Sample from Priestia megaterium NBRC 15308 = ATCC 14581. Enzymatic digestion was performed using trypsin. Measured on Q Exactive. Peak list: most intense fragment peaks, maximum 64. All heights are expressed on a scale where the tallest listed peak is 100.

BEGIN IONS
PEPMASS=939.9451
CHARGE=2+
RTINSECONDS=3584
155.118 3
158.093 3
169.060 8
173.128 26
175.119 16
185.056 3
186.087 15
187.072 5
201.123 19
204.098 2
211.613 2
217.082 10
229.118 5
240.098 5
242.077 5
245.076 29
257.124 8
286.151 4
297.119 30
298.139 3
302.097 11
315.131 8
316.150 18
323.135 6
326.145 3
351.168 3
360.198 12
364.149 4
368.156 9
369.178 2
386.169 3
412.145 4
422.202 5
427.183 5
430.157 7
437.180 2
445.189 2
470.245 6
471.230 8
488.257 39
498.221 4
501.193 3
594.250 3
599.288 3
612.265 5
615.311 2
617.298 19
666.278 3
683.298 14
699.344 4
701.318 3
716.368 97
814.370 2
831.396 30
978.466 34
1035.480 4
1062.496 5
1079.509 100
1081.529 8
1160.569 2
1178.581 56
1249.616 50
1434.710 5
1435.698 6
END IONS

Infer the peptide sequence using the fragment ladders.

The precursor appears at m/z 939.9451 with charge 2+; its neutral mass is 1877.876 Da.

Reading the y ions from the C-terminus, with water plus a proton (19.018) as the start:
y1 175.119: +156.101 = R
y3 360.198: +185.079 = perhaps A + N, or G + Q (order unknown)
y4 488.257: +128.059 = Q
y5 617.298: +129.041 = E
y6 716.368: +99.070 = V
y7 831.396: +115.028 = D
y8 978.466: +147.070 = F
y9 1079.509: +101.043 = T
y10 1178.581: +99.072 = V
y11 1249.616: +71.035 = A
Remainder from the last y ion to MH+: 629.27 = residues left unassigned

The b-ion series, read from the N-terminus, with a start of 1.007 (one proton):
b2 201.123: +200.116 = perhaps L/I + S, or T + V (order unknown)
b3 316.150: +115.027 = D
b4 445.189: +129.039 = E

Across the two ladders, b 445.189 to the complement of y 1249.616: 185.09 = perhaps A + N, or G + Q (order unknown)

Together the steps give <gap 200.116>DE<gap 185.09>AVTFDVEQ<gap 185.079>R, with each open stretch written as its mass.

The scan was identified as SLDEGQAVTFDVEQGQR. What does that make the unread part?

Gap 200.116 -> SL (200.116)
Gap 185.09 -> GQ (185.080)
Gap 185.079 -> GQ (185.080)
Its calculated mass is 1877.876 Da, and the precursor gives 1877.876.

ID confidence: near certain, 99%
Identified fragments: 158.093 -> y_1-NH3, 169.060 -> internal-EG-H2O, 173.128 -> a_2, 175.119 -> y_1, 186.087 -> internal-GQ, 187.072 -> internal-EG, 201.123 -> b_2, 217.082 -> internal-DE-CO, 229.118 -> internal-LD, 245.076 -> internal-DE, 257.124 -> internal-GQA, 286.151 -> y_2-NH3, 297.119 -> internal-EGQ-H2O, 298.139 -> b_3-H2O, 302.097 -> internal-DEG, 315.131 -> internal-EGQ, 316.150 -> b_3, 360.198 -> y_3, 364.149 -> internal-TFD, 386.169 -> internal-EGQA, 427.183 -> b_4-H2O, 430.157 -> internal-DEGQ, 445.189 -> b_4, 470.245 -> y_4-H2O, 471.230 -> y_4-NH3, 488.257 -> y_4, 599.288 -> y_5-H2O, 612.265 -> b_6-H2O, 617.298 -> y_5, 683.298 -> b_7-H2O, 699.344 -> y_6-NH3, 716.368 -> y_6, 814.370 -> y_7-NH3, 831.396 -> y_7, 978.466 -> y_8, 1079.509 -> y_9, 1160.569 -> y_10-H2O, 1178.581 -> y_10, 1249.616 -> y_11